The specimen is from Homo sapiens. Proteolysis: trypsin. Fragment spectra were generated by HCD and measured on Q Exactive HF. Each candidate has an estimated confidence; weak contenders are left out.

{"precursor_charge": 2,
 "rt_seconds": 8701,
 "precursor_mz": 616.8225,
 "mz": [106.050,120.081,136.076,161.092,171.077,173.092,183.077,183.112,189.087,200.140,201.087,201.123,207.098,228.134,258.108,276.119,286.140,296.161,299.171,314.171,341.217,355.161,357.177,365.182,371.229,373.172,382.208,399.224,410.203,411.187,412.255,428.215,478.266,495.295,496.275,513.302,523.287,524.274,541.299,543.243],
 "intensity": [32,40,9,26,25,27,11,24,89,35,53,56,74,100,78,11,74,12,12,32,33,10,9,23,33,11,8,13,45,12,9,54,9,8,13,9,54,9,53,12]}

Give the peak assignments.
y1 106.050
y2 207.098
b2 201.087
b3 314.171
b4 428.215
b5 541.299
y2-H2O 189.087
y3-H2O 276.119
b2-H2O 183.077
b3-H2O 296.161
b4-H2O 410.203
b4-NH3 411.187
b5-H2O 523.287
b5-NH3 524.274
a2 173.092
a5 513.302
int. IS-H2O 183.112
int. LN-CO 200.140
int. IS 201.123
int. LN 228.134
int. IGD 286.140
int. ALN 299.171
int. LNI 341.217
int. GDIS 373.172
int. IIGD 399.224
int. ALNI 412.255

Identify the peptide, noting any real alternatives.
{"EALNIIGDISTS": "99%"}

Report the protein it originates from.
Dynamin-2 (DNM2, P50570), residues 731 to 742.